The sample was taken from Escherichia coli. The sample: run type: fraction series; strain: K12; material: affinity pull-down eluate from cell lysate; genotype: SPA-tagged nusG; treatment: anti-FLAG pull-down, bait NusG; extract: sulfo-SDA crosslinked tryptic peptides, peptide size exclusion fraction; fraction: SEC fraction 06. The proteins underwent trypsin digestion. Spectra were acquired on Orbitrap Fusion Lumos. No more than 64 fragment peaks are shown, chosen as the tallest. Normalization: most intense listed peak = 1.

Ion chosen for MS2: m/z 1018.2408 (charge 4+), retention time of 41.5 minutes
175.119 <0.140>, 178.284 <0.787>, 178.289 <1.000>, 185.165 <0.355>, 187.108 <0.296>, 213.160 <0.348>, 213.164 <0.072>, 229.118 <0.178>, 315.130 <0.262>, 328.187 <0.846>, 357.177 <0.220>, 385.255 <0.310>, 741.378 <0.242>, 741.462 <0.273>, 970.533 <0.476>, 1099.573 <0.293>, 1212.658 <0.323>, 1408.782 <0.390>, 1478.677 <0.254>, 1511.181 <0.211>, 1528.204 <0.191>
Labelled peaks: y1 +R = 175.119, y3 +PL = 385.255, y6 +VKE = 741.462, y9 +GGD = 970.533, y10 +E = 1099.573, y11 +I = 1212.658, y13 +PV = 1408.782, b2 +LV = 213.160, b3 +D = 328.187, b7 = 741.378, a2 = 185.165, internal DL = 229.118, internal AQD = 315.130, internal QDL = 357.177
Leading candidate: LVDVAQDLVVTEDDC[+57.0215]GTHEGIM[+15.9949]M[+15.9949]TPVIEGGDVKEPLR (confidence 0.90)
Chemical formula: C171H281N45O63S3
Share of listed intensity explained: 62%
Bonds covered: 10 of 36
Protein: DNA-directed RNA polymerase subunit beta' (rpoC, P0A8T8)
Observed mass: 4068.934 Da
Stretches of unproven order: L1-V2, V4-D7, L8-T24, P25-V26, G29-D31, V32-E34, P35-L36